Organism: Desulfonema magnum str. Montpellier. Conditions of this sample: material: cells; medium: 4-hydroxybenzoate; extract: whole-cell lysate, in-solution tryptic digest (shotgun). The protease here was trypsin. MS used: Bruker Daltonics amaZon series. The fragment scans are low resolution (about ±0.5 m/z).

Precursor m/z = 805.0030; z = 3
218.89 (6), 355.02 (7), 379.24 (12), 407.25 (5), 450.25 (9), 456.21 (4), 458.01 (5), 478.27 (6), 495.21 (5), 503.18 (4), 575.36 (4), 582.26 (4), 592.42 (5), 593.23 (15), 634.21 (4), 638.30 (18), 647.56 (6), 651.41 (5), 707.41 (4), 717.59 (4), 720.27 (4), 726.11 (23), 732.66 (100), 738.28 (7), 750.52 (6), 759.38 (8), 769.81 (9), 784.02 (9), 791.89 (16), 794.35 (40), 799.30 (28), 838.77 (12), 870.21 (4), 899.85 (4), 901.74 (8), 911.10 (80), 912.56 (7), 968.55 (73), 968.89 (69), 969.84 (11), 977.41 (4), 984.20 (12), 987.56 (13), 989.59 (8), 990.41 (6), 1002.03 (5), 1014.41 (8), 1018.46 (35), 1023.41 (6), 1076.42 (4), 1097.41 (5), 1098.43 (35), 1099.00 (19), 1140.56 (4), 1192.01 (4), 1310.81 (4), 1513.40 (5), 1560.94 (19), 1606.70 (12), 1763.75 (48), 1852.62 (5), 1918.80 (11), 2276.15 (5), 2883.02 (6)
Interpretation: FAC(+57.02)VDGPEFDGHEVDYDELAK
Certainty: 99%
Elemental formula: C106H149N25O38S
Theoretical neutral mass: 2412.0216 Da
Intensity explained: 54%
Backbone bonds with an ion: 13 of 20
Source protein: Oxidoreductase domain-containing protein (dnm_073740, A0A975BTD4)
Position in protein: 236-256
Taxon: Desulfonema magnum
Annotation:
732.66: y19+++
911.10: y16++
968.55: y17++
1763.75: y15
1098.43: b19++ or y19++
799.30: p-H2O+++
1560.94: b14
638.30: y11++
593.23: b5
379.24: b3
838.77: b15++
1918.80: y17-NH3
450.25: a4
769.81: y13++
738.28: y6
478.27: b4
1023.41: b9
407.25: y10+++
720.27: y6-H2O
575.36: y5
977.41: b17++